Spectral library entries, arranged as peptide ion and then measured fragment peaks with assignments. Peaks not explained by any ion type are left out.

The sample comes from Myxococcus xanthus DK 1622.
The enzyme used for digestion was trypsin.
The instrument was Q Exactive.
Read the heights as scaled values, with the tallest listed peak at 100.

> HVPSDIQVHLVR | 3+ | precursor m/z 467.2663
101.072	8	Q immonium
110.072	86	H immonium
157.097	9	int PS-CO
169.134	5	int VP-CO
175.119	38	y(1)
185.092	8	int PS
197.129	6	int VP
209.140	100	a(2)
223.155	5	int HL-CO
237.135	55	b(2)
251.152	9	int HL
262.669	6	y(4)++
274.186	8	y(2)
282.108	6	int PSD-H2O
300.119	25	int PSD
387.272	11	y(3)
413.203	6	int PSDI
432.776	5	y(7)++
524.330	24	y(4)
533.805	5	y(9)++
536.247	5	b(5)
541.263	5	int PSDIQ
582.330	19	y(10)++
623.400	22	y(5)
734.433	4	y(6)-NH3
751.461	20	y(6)
864.539	7	y(7)
979.563	8	y(8)
1066.600	18	y(9)
Estimated confidence: secure

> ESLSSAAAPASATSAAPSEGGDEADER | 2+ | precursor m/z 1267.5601
175.119	5	y(1)
304.162	26	y(2)
312.154	2	b(3)-H2O
317.146	2	int SSAA
399.188	5	b(4)-H2O
419.191	3	y(3)
428.217	8	int PASAT
490.226	2	y(4)
557.256	5	b(6)-H2O
575.267	2	b(6)
619.264	10	y(5)
628.296	12	b(7)-H2O
646.308	8	b(7)
699.332	14	b(8)-H2O
717.344	9	b(8)
791.317	2	y(7)
848.334	12	y(8)
909.398	5	y(19)++
977.390	2	y(9)
1143.450	2	y(11)-H2O
1161.466	65	y(11)
1232.500	20	y(12)
1284.589	2	b(15)-H2O
1303.545	11	y(13)
1390.577	12	y(14)
1491.617	12	y(15)
1562.665	9	y(16)
1649.688	12	y(17)
1720.725	2	y(18)
1799.771	5	y(19)-H2O
1817.780	100	y(19)
1888.811	14	y(20)
1959.866	10	y(21)
2030.909	2	y(22)
Estimated confidence: secure